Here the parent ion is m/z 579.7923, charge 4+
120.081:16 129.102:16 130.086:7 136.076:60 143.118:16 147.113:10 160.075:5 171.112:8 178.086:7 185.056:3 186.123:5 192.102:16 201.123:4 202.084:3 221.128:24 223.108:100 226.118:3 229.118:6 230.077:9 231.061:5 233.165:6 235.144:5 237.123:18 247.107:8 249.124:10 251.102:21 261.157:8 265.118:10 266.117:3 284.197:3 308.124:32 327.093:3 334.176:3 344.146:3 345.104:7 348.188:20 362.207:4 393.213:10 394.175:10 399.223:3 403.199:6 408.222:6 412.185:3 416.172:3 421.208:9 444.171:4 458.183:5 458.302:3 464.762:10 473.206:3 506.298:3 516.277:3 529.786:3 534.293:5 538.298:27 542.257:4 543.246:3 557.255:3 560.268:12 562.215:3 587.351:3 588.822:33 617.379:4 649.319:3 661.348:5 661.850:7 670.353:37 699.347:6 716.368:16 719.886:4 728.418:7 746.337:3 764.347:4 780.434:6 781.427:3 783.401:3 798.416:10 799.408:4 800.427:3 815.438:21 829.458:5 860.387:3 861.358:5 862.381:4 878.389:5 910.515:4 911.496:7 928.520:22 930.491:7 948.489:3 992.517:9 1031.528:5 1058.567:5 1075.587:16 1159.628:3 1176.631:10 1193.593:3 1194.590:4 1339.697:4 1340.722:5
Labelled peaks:
y1: 147.11
y2: 261.16
y3: 348.19
y5: 560.27
y6: 716.37
y7: 815.44
y7^2: 408.22
y8: 928.52
y8^2: 464.76
y9: 1075.59
y9^2: 538.30
y10: 1176.63
y10^2: 588.82
y11: 1339.70
y11^2: 670.35
y12^2: 719.89
b2: 251.10
b3: 308.12
b4: 421.21
b5: 534.29
b6: 649.32
b7: 764.35
b8: 878.39
y1-18: 129.10
y1-17: 130.09
y5-18: 542.26
y5-17: 543.25
y6-17: 699.35
y7-17: 798.42
y8-18: 910.52
y8-17: 911.50
y9-17: 1058.57
y9-17^2: 529.79
y11-18^2: 661.35
b4-18: 403.20
b5-18: 516.28
b7-18: 746.34
b8-17: 861.36
a2: 223.11
a4: 393.21
a5: 506.30
int. GL-28: 143.12
int. GL: 171.11
int. LD-28: 201.12
int. SN: 202.08
int. TF-28: 221.13
int. LD: 229.12
int. DN: 230.08
int. DD: 231.06
int. YT-28: 237.12
int. YT-18: 247.11
int. TF: 249.12
int. YT: 265.12
int. GLL: 284.20
int. YGL: 334.18
int. LDD: 344.15
int. DDN: 345.10
int. TFL: 362.21
int. YTF-18: 394.18
int. GLLD: 399.22
int. YTF: 412.19
int. DDNV: 444.17
int. LDDN: 458.18
imm. F: 120.08
imm. Y: 136.08
int. YT M+1: 266.12
y11-18^2 M+1: 661.85
y7-17 M+1: 799.41
y11 M+1: 1340.72
Peptide call: SYGLLDDNVYTFLVRPDSNK
Reliability: 99%
Close rivals: none
Modifications: none
Molecular formula: C104H158N26O34
Calculated monoisotopic mass: 2315.1434 Da
Precursor error: -1.4 ppm
Matched intensity: 85%
Cleavages seen: 17 of 19
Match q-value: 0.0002
Protein's organism: Mycobacterium tuberculosis
Measured neutral mass: 2315.140 Da

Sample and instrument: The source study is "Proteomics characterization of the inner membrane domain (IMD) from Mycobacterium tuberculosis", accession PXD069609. The material is from Mycobacterium tuberculosis TBR27. Conditions of this sample: material: inner membrane domain fraction; medium: Middlebrook 7H9 with OADC. Peptides were produced with trypsin as the protease. Instrument = Q Exactive.